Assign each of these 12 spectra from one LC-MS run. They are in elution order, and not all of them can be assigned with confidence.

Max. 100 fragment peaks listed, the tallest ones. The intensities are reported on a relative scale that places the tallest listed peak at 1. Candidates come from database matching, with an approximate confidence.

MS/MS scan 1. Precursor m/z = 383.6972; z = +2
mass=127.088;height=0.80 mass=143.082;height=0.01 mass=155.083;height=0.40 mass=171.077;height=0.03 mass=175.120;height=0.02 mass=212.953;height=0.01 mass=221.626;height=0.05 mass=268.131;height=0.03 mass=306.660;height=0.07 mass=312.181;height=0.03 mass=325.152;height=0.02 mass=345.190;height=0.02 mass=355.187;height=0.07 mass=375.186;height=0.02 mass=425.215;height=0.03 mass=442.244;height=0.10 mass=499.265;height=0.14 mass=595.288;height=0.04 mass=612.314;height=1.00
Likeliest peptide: GPP[Oxidation]GPP[Oxidation]GR - 75%
Identified fragments: 175.120 = y1; 345.190 = y3; 442.244 = y4; 221.626 = y4^2; 499.265 = y5; 612.314 = y6; 306.660 = y6^2; 355.187 = y7^2; 155.083 = b2; 268.131 = b3; 325.152 = b4; 425.215 = y4-NH3; 595.288 = y6-NH3; 127.088 = a2; 375.186 = precursor-NH3^2; 143.082 = internal P[Oxidation]G-CO; 171.077 = internal P[Oxidation]G

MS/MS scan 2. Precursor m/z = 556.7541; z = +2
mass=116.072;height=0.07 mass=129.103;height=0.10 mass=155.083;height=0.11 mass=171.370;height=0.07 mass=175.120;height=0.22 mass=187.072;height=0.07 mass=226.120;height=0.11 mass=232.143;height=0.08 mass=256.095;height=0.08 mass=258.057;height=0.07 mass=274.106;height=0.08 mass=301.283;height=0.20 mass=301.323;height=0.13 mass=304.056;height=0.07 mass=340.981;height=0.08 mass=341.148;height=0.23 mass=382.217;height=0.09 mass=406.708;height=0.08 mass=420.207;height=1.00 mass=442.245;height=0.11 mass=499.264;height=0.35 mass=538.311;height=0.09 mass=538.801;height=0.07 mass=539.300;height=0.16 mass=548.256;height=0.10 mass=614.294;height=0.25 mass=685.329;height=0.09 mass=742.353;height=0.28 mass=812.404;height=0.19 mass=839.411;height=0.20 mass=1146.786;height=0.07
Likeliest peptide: EGSPGADGPP[Oxidation]GR - 70%
Identified fragments: 175.120 = y1; 232.143 = y2; 442.245 = y4; 499.264 = y5; 614.294 = y6; 685.329 = y7; 742.353 = y8; 839.411 = y9; 420.207 = y9^2; 187.072 = b2; 274.106 = b3; 256.095 = b3-H2O; 155.083 = internal PG; 226.120 = internal PGA; 341.148 = internal PGAD

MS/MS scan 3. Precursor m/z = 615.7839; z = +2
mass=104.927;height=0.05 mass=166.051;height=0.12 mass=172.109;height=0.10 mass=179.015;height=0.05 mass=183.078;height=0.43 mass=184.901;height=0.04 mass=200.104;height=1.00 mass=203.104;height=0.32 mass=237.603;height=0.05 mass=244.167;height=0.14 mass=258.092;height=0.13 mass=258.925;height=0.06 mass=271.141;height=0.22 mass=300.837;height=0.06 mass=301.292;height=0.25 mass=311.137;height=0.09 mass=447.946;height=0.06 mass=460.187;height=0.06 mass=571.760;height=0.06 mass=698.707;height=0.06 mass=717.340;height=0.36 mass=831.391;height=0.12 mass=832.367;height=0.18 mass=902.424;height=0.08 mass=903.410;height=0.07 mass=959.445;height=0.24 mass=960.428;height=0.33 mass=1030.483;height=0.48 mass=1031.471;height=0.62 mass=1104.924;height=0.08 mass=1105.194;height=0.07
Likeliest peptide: AQAGAN[Deamidated]TRPC[Carbamidomethyl]PS - 99%
Calculated mass: 1229.5459 Da
Species: Homo sapiens
Identified fragments: 203.104 = y2; 460.187 = y4; 717.340 = y6; 832.367 = y7; 903.410 = y8; 960.428 = y9; 1031.471 = y10; 200.104 = b2; 271.141 = b3; 183.078 = b2-NH3; 311.137 = b4-NH3; 172.109 = a2; 258.092 = internal PC[Carbamidomethyl]

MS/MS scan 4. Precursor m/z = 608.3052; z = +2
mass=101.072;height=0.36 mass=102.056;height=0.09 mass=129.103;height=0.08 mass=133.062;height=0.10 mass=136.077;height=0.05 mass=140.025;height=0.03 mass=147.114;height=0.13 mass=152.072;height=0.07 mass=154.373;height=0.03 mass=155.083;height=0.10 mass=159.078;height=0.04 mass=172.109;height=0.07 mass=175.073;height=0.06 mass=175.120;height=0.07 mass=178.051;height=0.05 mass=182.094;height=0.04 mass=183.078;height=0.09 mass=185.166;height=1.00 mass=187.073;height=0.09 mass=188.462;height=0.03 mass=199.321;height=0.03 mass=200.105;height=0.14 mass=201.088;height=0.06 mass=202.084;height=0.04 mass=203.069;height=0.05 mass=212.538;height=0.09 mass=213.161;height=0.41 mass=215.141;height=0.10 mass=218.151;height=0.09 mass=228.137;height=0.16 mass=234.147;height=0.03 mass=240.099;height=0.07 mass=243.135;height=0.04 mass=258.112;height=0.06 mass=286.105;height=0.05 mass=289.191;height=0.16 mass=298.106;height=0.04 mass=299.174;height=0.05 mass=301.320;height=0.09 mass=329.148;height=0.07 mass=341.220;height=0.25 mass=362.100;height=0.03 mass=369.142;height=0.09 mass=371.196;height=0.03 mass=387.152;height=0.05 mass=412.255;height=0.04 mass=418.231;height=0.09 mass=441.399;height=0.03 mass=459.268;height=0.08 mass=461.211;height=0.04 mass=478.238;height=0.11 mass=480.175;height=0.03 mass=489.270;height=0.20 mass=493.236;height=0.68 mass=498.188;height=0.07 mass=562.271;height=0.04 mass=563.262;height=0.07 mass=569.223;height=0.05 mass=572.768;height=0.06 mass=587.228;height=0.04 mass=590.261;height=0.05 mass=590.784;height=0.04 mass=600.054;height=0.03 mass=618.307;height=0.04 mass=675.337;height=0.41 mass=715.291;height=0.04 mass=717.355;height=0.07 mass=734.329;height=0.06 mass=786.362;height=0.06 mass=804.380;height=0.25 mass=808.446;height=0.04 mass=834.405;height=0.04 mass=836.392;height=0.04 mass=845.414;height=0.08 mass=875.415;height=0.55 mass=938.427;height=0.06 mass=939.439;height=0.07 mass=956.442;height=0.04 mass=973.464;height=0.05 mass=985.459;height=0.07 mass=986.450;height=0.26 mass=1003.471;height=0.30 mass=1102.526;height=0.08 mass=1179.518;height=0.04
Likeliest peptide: LEQQEEGINR - 70%
Identified fragments: 175.120 = y1; 459.268 = y4; 717.355 = y6; 845.414 = y7; 973.464 = y8; 1102.526 = y9; 243.135 = b2; 371.196 = b3; 956.442 = y8-NH3; 478.238 = y8-H2O^2; 215.141 = a2; 101.072 = imm Q; 102.056 = imm E

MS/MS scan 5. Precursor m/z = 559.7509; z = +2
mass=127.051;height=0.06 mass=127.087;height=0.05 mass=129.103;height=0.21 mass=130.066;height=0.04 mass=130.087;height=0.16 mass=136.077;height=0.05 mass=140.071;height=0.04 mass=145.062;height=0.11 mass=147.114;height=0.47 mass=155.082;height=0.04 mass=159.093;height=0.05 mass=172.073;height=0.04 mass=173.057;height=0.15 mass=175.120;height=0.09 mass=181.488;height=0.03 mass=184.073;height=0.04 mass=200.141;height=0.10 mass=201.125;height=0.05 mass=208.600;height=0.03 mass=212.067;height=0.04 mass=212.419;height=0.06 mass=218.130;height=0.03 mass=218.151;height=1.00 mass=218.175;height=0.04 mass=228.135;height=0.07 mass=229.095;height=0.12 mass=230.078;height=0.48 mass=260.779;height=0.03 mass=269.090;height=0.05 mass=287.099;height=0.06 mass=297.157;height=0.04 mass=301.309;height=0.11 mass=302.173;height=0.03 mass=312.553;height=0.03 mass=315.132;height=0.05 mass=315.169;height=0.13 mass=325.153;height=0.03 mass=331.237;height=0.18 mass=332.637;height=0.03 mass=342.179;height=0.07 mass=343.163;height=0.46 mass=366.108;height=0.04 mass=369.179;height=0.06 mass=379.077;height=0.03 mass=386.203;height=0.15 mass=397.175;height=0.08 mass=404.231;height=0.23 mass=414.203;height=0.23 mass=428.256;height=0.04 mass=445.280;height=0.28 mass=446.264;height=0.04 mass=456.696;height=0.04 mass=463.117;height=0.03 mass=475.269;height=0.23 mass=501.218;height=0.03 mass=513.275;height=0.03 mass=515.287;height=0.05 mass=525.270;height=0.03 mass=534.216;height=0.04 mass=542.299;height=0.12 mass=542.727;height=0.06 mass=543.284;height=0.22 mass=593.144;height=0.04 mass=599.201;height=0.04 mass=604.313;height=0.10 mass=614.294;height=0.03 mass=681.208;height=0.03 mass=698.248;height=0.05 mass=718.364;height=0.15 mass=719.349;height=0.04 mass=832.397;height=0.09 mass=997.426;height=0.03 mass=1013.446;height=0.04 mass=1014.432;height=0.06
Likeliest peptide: DGNNNEAWAK - 99%
Calculated mass: 1117.4789 Da
Cleavage: one end was not made by the enzyme
Identified fragments: 147.114 = y1; 218.151 = y2; 404.231 = y3; 475.269 = y4; 604.313 = y5; 832.397 = y7; 173.057 = b2; 287.099 = b3; 129.103 = y1-H2O; 130.087 = y1-NH3; 200.141 = y2-H2O; 201.125 = y2-NH3; 269.090 = b3-H2O; 698.248 = b7-NH3; 145.062 = a2; 315.132 = internal NEA; 159.093 = imm W

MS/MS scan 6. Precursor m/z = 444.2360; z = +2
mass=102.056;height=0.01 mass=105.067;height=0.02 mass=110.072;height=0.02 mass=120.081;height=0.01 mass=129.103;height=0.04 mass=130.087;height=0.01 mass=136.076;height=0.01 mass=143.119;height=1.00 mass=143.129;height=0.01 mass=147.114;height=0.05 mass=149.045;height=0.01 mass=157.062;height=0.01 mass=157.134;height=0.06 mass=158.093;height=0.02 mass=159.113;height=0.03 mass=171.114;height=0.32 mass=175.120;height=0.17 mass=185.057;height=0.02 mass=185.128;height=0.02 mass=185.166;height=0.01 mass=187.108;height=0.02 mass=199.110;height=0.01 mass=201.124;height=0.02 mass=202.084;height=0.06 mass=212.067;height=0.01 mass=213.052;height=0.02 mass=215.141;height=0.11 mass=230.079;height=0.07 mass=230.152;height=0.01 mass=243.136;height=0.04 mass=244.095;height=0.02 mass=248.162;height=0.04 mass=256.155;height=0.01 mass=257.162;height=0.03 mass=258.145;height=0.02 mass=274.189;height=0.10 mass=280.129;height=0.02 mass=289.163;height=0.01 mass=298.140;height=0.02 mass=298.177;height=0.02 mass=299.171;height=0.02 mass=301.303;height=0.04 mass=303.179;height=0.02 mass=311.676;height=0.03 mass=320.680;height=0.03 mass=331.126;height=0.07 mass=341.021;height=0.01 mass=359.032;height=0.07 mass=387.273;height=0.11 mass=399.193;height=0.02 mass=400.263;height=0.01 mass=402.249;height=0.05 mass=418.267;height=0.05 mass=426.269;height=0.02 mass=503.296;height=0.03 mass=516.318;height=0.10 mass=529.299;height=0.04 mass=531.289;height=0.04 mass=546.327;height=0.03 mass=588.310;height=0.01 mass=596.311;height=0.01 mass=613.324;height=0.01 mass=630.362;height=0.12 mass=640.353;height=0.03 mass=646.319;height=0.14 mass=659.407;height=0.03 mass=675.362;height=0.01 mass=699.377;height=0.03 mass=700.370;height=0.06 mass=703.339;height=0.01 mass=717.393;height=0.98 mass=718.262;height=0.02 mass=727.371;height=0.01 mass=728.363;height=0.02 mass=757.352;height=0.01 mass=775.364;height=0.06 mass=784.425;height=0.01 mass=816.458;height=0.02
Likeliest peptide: AIDGIN[Deamidated]QR - 60%; or AIDGINQ[Deamidated]R - 5%; or VEAGEQVR - 5%
Identified fragments for the leading candidate: 175.120 = y1; 303.179 = y2; 531.289 = y4; 588.310 = y5; 703.339 = y6; 185.128 = b2; 158.093 = y1-NH3; 157.134 = a2

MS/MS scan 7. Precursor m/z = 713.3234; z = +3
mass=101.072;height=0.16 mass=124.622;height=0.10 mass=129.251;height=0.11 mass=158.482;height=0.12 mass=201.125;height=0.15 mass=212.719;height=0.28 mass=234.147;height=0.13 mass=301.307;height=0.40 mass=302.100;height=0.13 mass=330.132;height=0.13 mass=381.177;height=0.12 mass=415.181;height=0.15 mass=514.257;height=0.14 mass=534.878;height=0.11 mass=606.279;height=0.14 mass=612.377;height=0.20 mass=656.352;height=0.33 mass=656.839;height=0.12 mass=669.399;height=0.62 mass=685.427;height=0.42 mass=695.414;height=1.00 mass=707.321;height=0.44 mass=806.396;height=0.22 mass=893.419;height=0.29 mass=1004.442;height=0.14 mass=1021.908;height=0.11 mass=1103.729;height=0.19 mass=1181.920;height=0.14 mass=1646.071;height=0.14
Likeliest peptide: VDN[Deamidated]ALQSGN[Deamidated]SQESVTEQDSK - 55%; or VDN[Deamidated]ALQSGNSQ[Deamidated]ESVTEQDSK - 20%; or VDN[Deamidated]ALQ[Deamidated]SGNSQESVTEQDSK - 10%
Too few site-determining ions to place the modification firmly.
Identified fragments for the leading candidate: 234.147 = y2; 606.279 = y5; 707.321 = y6; 806.396 = y7; 330.132 = b3; 514.257 = b5; 302.100 = internal DN[Deamidated]A; 101.072 = imm Q

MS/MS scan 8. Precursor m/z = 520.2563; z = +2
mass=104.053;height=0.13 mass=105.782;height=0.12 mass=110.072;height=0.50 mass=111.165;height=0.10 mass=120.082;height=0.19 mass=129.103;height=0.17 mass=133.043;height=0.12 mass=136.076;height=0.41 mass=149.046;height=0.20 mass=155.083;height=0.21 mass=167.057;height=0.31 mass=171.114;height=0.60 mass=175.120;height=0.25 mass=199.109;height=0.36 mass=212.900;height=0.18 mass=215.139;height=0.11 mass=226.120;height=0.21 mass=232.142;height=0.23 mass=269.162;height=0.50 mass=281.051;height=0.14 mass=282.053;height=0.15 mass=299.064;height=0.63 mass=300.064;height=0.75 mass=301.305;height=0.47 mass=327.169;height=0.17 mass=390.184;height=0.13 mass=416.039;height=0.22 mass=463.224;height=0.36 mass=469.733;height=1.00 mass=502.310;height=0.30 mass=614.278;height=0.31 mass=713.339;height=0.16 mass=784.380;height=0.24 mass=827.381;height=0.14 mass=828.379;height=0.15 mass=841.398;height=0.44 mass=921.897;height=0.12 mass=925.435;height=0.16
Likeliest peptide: TPGAVNAC[Carbamidomethyl]HL - 99%
Calculated mass: 1038.4917 Da
Species: Homo sapiens
Cleavage: one end was not made by the enzyme
Identified fragments: 269.162 = y2; 614.278 = y5; 713.339 = y6; 784.380 = y7; 841.398 = y8; 469.733 = y9^2; 199.109 = b2; 327.169 = b4; 171.114 = a2; 226.120 = internal PGA; 110.072 = imm H; 133.043 = imm C(cam)

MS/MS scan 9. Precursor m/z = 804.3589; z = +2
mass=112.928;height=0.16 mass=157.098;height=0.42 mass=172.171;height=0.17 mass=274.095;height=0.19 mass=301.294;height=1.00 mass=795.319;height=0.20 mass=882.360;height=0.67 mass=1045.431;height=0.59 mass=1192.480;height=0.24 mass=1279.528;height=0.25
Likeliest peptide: VGATSFYSTC[Carbamidomethyl]QSN[Deamidated]GK - 80%; or VGATSFYSTC[Carbamidomethyl]Q[Deamidated]SNGK - 10%
Too few site-determining ions to place the modification firmly.
Species: Homo sapiens
Identified fragments for the leading candidate: 795.319 = y7; 882.360 = y8; 1045.431 = y9; 1192.480 = y10; 1279.528 = y11; 157.098 = b2

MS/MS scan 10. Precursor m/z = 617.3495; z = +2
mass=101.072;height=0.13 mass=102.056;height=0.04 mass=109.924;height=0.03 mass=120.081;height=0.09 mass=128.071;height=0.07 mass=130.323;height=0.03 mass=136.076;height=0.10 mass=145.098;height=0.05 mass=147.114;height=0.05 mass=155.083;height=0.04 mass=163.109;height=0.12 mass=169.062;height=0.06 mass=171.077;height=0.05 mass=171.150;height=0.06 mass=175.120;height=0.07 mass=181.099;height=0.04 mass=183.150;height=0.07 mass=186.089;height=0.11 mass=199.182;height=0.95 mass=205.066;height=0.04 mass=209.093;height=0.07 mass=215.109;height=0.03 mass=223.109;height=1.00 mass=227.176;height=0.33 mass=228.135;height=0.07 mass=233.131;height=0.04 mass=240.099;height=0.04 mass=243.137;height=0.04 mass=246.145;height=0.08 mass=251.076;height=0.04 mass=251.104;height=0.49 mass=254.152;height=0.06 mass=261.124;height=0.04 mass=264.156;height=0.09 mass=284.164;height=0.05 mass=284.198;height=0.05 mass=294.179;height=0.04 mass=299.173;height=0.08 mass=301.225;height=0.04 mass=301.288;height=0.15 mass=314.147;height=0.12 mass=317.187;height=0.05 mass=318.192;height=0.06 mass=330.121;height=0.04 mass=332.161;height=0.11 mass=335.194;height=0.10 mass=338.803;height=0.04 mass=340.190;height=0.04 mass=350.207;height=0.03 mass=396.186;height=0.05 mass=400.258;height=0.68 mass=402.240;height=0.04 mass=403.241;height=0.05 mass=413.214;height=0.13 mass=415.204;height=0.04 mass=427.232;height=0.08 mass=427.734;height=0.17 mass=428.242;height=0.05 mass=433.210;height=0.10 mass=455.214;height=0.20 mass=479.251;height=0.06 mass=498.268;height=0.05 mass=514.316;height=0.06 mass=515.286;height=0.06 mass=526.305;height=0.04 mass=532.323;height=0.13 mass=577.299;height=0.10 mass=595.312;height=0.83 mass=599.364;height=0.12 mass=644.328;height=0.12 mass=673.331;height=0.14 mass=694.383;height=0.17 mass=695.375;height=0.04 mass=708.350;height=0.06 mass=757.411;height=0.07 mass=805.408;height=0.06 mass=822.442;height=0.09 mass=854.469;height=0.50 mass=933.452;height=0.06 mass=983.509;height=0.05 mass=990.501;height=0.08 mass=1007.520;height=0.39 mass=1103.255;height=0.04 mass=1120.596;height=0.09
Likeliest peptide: no confident match

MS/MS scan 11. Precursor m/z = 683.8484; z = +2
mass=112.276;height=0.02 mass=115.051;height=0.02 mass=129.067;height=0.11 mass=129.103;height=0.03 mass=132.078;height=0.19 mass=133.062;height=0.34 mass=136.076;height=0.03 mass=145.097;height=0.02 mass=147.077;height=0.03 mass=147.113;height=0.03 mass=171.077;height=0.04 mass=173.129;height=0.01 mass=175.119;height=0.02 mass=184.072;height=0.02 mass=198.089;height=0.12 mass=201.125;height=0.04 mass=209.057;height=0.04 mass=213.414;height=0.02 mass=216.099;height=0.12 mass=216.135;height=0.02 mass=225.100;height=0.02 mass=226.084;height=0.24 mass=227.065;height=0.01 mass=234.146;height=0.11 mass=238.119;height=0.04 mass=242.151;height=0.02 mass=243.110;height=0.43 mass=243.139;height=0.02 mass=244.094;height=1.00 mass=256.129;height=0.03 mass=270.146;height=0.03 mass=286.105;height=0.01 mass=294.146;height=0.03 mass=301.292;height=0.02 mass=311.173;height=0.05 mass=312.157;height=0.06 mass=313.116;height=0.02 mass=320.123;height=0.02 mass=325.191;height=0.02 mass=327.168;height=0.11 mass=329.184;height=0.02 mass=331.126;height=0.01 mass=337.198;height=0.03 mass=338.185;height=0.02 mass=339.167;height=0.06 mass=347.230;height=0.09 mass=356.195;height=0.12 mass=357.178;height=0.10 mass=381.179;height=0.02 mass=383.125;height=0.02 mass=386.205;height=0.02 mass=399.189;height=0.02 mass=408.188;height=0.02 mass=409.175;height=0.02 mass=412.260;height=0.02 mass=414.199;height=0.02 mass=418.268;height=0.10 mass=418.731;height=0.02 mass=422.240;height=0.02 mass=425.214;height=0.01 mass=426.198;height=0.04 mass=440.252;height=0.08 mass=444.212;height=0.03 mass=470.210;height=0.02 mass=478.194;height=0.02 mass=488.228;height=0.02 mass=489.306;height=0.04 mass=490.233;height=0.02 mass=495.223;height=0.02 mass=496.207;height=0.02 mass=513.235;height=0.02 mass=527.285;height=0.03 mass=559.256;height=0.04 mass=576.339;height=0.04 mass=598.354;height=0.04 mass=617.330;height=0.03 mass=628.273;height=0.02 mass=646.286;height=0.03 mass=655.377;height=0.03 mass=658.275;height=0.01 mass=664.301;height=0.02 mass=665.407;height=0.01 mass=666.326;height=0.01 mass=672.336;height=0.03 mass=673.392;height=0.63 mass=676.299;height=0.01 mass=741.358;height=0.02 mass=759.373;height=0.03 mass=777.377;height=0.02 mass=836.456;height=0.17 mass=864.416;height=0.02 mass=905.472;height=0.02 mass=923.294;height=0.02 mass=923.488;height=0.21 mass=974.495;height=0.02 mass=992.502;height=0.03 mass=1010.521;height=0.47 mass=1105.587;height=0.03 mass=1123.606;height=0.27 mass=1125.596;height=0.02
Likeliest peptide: N[Deamidated]QLSSYPSAALSK - 85%; or NQ[Deamidated]LSSYPSAALSK - 10%
Too few site-determining ions to place the modification firmly.
Calculated mass: 1365.6776 Da
Species: Homo sapiens
Identified fragments for the leading candidate: 147.113 = y1; 234.146 = y2; 347.230 = y3; 418.268 = y4; 489.306 = y5; 576.339 = y6; 673.392 = y7; 337.198 = y7^2; 836.456 = y8; 418.731 = y8^2; 923.488 = y9; 1010.521 = y10; 1123.606 = y11; 244.094 = b2; 357.178 = b3; 444.212 = b4; 129.103 = y1-H2O; 216.135 = y2-H2O; 655.377 = y7-H2O; 905.472 = y9-H2O; 992.502 = y10-H2O; 1105.587 = y11-H2O; 617.330 = y12-H2O^2; 226.084 = b2-H2O; 227.065 = b2-NH3; 339.167 = b3-H2O; 426.198 = b4-H2O; 513.235 = b5-H2O; 676.299 = b6-H2O; 216.099 = a2; 329.184 = a3; 173.129 = internal LS-CO; 201.125 = internal LS; 238.119 = internal PSA-H2O; 242.151 = internal QL; 256.129 = internal PSA; 327.168 = internal PSAA; 440.252 = internal PSAAL; 527.285 = internal PSAALS; 136.076 = imm Y

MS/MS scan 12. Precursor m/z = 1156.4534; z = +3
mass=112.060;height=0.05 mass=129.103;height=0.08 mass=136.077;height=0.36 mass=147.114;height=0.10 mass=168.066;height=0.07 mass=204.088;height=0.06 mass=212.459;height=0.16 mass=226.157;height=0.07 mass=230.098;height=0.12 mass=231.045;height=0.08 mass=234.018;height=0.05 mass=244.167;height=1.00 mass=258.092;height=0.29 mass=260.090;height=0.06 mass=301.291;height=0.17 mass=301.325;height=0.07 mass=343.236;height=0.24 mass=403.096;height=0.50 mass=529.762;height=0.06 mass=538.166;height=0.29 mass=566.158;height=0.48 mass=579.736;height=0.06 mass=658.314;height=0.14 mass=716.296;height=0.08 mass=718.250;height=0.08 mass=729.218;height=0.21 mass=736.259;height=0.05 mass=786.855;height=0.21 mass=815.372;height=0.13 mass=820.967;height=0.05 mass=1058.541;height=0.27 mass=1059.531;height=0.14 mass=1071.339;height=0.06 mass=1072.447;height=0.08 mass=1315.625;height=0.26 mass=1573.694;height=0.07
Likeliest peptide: C[Pyro-carbamidomethyl]SDGYYGDSTAGTSSDC[Carbamidomethyl]QPC[Carbamidomethyl]PC[Carbamidomethyl]PGGSSC[Carbamidomethyl]AVVPK - 40%
Identified fragments: 147.114 = y1; 244.167 = y2; 343.236 = y3; 1058.541 = y11; 1315.625 = y13; 658.314 = y13^2; 786.855 = y15^2; 231.045 = b2; 403.096 = b4; 566.158 = b5; 729.218 = b6; 129.103 = y1-H2O; 226.157 = y2-H2O; 1071.339 = b10-H2O; 538.166 = a5; 230.098 = internal PC[Carbamidomethyl]-CO; 258.092 = internal PC[Carbamidomethyl]; 260.090 = internal SDG; 136.077 = imm Y

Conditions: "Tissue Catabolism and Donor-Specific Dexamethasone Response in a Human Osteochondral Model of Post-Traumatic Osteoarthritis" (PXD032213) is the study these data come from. This sample is of Homo sapiens origin. Sample conditions: material: explant culture medium; clinical group: normal (Collins grade 0-1); treatment: mechanical injury + TNF-alpha/IL-6/sIL-6R; dose: 60% strain impact; 25 ng/mL TNF-alpha + 50 ng/mL IL-6 + 250 ng/mL sIL-6R; time: pooled medium days 3-21; medium: low-glucose phenol red-free DMEM. Digestion was done with trypsin. Mass spectrometer: Q Exactive HF-X. Fragmentation method: HCD.